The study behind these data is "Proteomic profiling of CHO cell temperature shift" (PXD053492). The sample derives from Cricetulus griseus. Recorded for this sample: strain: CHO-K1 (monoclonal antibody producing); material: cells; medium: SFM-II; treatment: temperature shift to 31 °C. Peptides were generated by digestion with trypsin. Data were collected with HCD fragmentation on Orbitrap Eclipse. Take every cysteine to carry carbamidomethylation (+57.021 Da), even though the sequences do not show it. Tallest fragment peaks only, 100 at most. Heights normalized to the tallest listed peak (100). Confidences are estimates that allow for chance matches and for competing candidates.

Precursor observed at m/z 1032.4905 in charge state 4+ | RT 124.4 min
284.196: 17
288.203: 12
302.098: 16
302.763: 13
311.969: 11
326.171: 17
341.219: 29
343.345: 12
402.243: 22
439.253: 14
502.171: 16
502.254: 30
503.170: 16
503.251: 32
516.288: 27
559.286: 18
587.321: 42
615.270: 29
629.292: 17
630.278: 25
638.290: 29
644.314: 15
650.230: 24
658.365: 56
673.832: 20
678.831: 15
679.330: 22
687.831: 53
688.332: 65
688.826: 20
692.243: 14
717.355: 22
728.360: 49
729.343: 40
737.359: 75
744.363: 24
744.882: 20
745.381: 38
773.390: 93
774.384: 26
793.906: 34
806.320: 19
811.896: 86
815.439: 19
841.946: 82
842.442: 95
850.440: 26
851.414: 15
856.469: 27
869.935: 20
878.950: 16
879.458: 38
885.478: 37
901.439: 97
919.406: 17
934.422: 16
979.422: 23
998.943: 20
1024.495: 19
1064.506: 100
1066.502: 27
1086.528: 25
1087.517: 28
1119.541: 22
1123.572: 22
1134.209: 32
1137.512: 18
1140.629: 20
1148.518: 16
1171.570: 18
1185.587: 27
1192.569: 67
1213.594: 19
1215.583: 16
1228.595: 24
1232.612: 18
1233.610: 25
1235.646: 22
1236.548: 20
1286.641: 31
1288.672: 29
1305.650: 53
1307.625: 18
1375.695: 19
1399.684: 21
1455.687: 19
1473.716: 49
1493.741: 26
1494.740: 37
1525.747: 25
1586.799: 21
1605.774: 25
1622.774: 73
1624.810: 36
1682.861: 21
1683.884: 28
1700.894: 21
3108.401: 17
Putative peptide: QVQEFLKDGDDVVIIGVFQGDSDPGYLQYQDAANNLR, 90%
Calculated mass: 4125.9920 Da; Precursor mass error: -14.3 ppm; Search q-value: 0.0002; Order taken from the database: Q1-L6, K7-D11, V17-Q19, G20-D23, G25-Y26, L36-R37
Peak annotations: 288.203 is y2, 402.243 is y3, 516.288 is y4, 587.321 is y5, 658.365 is y6, 773.390 is y7, 901.439 is y8, 1064.506 is y9, 1192.569 is y10, 1305.650 is y11, 1525.747 is y13, 1622.774 is y14, 811.896 is y14^2, 998.943 is y18^2, 745.381 is b6, 638.290 is b11^2, 687.831 is b12^2, 1473.716 is b13, 737.359 is b13^2, 1586.799 is b14, 793.906 is b14^2, 850.440 is b15^2, 878.950 is b16^2, 644.314 is y11-H2O^2, 1605.774 is y14-NH3, 615.270 is b5-NH3, 728.360 is b6-NH3, 856.469 is b7-NH3, 629.292 is b11-H2O^2, 678.831 is b12-H2O^2, 679.330 is b12-NH3^2, 1455.687 is b13-H2O, 1682.861 is b15-NH3, 841.946 is b15-NH3^2, 284.196 is internal IIG, 559.286 is internal PGYLQ, 688.332 is b12^2 13C, 842.442 is b15-NH3^2 13C